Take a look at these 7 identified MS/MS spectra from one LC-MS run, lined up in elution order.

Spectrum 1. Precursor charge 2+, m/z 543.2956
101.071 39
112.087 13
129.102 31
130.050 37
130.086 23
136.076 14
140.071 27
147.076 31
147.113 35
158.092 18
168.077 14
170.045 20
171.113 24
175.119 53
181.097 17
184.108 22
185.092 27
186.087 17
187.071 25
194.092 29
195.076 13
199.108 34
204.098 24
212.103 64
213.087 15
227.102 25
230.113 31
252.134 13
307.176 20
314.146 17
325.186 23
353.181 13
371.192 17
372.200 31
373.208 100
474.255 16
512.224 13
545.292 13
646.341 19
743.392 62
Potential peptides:
#1 QTLPTATPEK (99%)
Modified residues: none
Backbone bonds with an ion: 7 of 9
Observed mass: 1084.577 Da
Fragment assignments:
- a_1, 101.071
- y_1-H2O, 129.102
- y_1-NH3, 130.086
- y_1, 147.113
- int PT-CO, 171.113
- int PT-H2O, 181.097
- int PT, 199.108
- b_2-H2O, 212.103
- b_2-NH3, 213.087
- int PE, 227.102
- b_2, 230.113
- b_3-H2O, 325.186
- int PTAT, 371.192
- y_7++, 372.200
- y_3, 373.208
- y_4, 474.255
- y_5, 545.292
- y_6, 646.341
- y_7, 743.392

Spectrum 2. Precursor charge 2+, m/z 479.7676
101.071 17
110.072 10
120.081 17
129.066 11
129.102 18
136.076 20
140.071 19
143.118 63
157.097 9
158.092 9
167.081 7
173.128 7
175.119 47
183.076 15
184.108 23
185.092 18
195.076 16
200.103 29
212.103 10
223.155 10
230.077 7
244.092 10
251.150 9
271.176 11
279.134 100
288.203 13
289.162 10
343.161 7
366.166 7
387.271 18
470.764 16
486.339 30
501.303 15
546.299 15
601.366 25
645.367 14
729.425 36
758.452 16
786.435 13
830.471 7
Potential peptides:
#1 QTGADVVLR (99%)
Modified residues: none
Backbone bonds with an ion: 7 of 8
Observed mass: 957.521 Da
Fragment assignments:
- a_1, 101.071
- y_1-NH3, 158.092
- y_1, 175.119
- b_2-H2O, 212.103
- int GAD, 244.092
- y_2-NH3, 271.176
- y_2, 288.203
- int GADV, 343.161
- y_3, 387.271
- precursor-H2O++, 470.764
- y_4, 486.339
- y_5, 601.366
- y_7, 729.425
- y_8, 830.471

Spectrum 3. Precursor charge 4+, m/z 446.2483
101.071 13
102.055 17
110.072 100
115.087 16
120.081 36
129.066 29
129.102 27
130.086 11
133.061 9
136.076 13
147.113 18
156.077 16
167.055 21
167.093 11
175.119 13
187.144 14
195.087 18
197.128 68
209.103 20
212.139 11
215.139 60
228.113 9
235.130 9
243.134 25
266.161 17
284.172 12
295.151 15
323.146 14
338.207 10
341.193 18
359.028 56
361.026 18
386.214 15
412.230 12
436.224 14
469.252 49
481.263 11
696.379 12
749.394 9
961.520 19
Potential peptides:
#1 EILEAHKPPAGGLGAGHK (90%)
Modified residues: none
Backbone bonds with an ion: 8 of 17
Observed mass: 1780.964 Da
Fragment assignments:
- int AG-CO, 101.071
- a_1, 102.055
- immonium H, 110.072
- int AG, 129.066
- y_1-H2O, 129.102
- y_1-NH3, 130.086
- y_1, 147.113
- int GH-CO, 167.093
- int GH, 195.087
- int AH, 209.103
- a_2, 215.139
- y_5++, 235.130
- b_2, 243.134
- y_2-H2O, 266.161
- y_2, 284.172
- int GAGH, 323.146
- b_3-H2O, 338.207
- y_3, 341.193
- y_4, 412.230
- y_5, 469.252
- y_11++, 481.263
- y_8, 696.379
- y_11, 961.520

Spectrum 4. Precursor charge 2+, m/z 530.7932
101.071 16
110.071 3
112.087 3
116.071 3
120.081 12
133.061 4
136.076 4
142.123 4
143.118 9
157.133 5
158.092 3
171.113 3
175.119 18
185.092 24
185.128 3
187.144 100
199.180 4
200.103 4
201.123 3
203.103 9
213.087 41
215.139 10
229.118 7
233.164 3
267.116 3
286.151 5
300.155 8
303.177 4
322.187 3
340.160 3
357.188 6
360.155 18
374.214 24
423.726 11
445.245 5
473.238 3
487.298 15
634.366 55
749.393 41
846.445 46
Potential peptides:
#1 TLPDFIAQR (99%)
Modified residues: none
Backbone bonds with an ion: 7 of 8
Observed mass: 1059.572 Da
Fragment assignments:
- immonium Q, 101.071
- immonium R-NH3, 112.087
- immonium F, 120.081
- int IA-CO, 157.133
- y_1-NH3, 158.092
- y_1, 175.119
- int PD-CO, 185.092
- int IA, 185.128
- a_2, 187.144
- int AQ, 200.103
- int PD, 213.087
- b_2, 215.139
- y_2-NH3, 286.151
- y_2, 303.177
- y_3-NH3, 357.188
- int PDF, 360.155
- y_3, 374.214
- y_7++, 423.726
- int LPDF, 473.238
- y_4, 487.298
- y_5, 634.366
- y_6, 749.393
- y_7, 846.445

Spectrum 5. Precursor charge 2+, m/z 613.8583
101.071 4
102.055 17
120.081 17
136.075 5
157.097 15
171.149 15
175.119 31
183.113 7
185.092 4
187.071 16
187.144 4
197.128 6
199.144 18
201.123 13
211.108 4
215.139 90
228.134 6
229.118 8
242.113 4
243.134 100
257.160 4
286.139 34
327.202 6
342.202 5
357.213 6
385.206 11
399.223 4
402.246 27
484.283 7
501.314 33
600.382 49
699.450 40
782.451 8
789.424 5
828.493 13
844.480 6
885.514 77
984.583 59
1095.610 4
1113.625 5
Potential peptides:
#1 LEVGEVVVGAVR (99%)
Modified residues: none
Backbone bonds with an ion: 9 of 11
Observed mass: 1225.702 Da
Fragment assignments:
- immonium E, 102.055
- int VG, 157.097
- int VV-CO, 171.149
- y_1, 175.119
- int GE, 187.071
- int VV, 199.144
- int EV-CO, 201.123
- int EV-H2O, 211.108
- a_2, 215.139
- int VGA, 228.134
- int EV, 229.118
- b_2, 243.134
- y_2-NH3, 257.160
- int EVG, 286.139
- int VVGA, 327.202
- b_3, 342.202
- int VGEV, 385.206
- b_4, 399.223
- y_4, 402.246
- y_5-NH3, 484.283
- y_5, 501.314
- y_6, 600.382
- y_7, 699.450
- y_8, 828.493
- y_9, 885.514
- y_10, 984.583
- y_11-H2O, 1095.610
- y_11, 1113.625

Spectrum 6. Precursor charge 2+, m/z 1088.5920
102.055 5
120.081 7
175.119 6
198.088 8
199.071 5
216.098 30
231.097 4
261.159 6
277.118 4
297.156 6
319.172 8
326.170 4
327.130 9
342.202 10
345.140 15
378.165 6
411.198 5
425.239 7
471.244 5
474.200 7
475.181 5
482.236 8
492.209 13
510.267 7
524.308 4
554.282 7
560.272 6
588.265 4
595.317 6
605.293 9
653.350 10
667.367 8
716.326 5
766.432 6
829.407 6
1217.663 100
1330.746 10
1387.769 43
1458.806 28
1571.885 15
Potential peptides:
#1 NTEFLLAGLPAQNVLLYGSR (99%)
Modified residues: none
Backbone bonds with an ion: 12 of 19
Observed mass: 2175.169 Da
Fragment assignments:
- immonium E, 102.055
- immonium F, 120.081
- y_1, 175.119
- b_2-H2O, 198.088
- b_2-NH3, 199.071
- b_2, 216.098
- int TE, 231.097
- int FL, 261.159
- int EF, 277.118
- int PAQ, 297.156
- y_3, 319.172
- b_3-H2O, 327.130
- b_3, 345.140
- int TEF, 378.165
- int PAQN, 411.198
- b_4-H2O, 474.200
- b_4-NH3, 475.181
- y_4, 482.236
- b_4, 492.209
- int PAQNV, 510.267
- b_5-NH3, 588.265
- y_5, 595.317
- b_5, 605.293
- b_8-NH3, 829.407
- y_11, 1217.663
- y_12, 1330.746
- y_13, 1387.769
- y_14, 1458.806
- y_15, 1571.885

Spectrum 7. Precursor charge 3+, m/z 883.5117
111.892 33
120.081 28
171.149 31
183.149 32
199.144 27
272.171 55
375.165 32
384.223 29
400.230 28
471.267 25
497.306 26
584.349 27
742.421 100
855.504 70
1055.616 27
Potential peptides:
#1 VVANIPYNITGPILQSLLGTIAQPR (90%)
Modified residues: none
Backbone bonds with an ion: 10 of 24
Observed mass: 2647.513 Da
Fragment assignments:
- a_2, 171.149
- b_2, 199.144
- y_2, 272.171
- int PYN, 375.165
- b_4, 384.223
- y_3, 400.230
- y_4, 471.267
- b_5, 497.306
- y_5, 584.349
- y_7, 742.421
- y_8, 855.504
- y_10, 1055.616

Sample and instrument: The origin of the sample is Synechococcus elongatus PCC 7942 = FACHB-805. Conditions of this sample: strain: PCC 7942; material: isolated thylakoid membranes; genotype: wild type; medium: BG11; treatment: growth light (40 µmol photons m-2 s-1); time: 14 days. Digestion was done with trypsin. Spectra were acquired on Q Exactive.